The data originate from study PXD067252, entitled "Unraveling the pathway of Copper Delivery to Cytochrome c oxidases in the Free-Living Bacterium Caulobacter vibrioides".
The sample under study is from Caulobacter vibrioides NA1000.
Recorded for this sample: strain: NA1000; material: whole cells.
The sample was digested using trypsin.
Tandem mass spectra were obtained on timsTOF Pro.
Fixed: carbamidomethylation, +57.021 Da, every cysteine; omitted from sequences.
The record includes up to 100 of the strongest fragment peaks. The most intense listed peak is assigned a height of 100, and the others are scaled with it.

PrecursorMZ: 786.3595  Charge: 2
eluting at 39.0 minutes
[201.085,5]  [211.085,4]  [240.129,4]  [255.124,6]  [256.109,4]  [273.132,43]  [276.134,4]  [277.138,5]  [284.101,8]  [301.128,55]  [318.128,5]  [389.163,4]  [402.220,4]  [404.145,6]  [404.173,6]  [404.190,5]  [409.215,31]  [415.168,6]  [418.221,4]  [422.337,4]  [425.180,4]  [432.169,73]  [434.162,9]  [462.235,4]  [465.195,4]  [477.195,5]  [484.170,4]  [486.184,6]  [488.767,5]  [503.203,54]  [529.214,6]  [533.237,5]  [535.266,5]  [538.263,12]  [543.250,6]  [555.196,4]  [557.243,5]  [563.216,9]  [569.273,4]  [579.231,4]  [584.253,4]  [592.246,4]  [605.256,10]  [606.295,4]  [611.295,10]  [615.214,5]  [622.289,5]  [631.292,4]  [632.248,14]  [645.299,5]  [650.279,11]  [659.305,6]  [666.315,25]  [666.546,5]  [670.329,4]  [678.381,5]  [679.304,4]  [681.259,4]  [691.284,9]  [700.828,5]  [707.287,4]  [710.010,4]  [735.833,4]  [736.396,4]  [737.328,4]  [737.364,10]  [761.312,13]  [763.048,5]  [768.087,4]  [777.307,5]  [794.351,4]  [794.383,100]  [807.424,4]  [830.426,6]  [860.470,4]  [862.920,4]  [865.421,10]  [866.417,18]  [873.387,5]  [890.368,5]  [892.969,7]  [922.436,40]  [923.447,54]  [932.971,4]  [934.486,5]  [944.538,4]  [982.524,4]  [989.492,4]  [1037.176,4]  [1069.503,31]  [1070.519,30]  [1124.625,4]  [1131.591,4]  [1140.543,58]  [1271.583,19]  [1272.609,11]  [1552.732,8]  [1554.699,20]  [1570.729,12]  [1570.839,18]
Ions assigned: 409.22 [y3] | 538.26 [y4] | 666.32 [y5] | 737.36 [y6] | 794.38 [y7] | 865.42 [y8] | 922.44 [y9] | 1069.50 [y10] | 535.27 [y10++] | 1140.54 [y11] | 1271.58 [y12] | 301.13 [b2] | 432.17 [b3] | 503.20 [b4] | 650.28 [b5] | 707.29 [b6] | 284.10 [b2-NH3] | 486.18 [b4-NH3] | 761.31 [b7-NH3] | 273.13 [a2] | 404.17 [a3] | 679.30 [a6] | 276.13 [internal-AFG] | 318.13 [internal-WM] | 389.16 [internal-WMA]
Candidate sequences: {"NWMAFGAGAQESFR": "99%"}
Formula: C70H98N20O20S | Matched intensity: 55% | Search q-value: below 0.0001 | From protein: Uncharacterized protein (CCNA_03873, A0A0H3CDE0) | Protein's organism: Caulobacter vibrioides | Observed mass: 1570.704 Da | Stretches of unproven order: N1-W2, S12-R14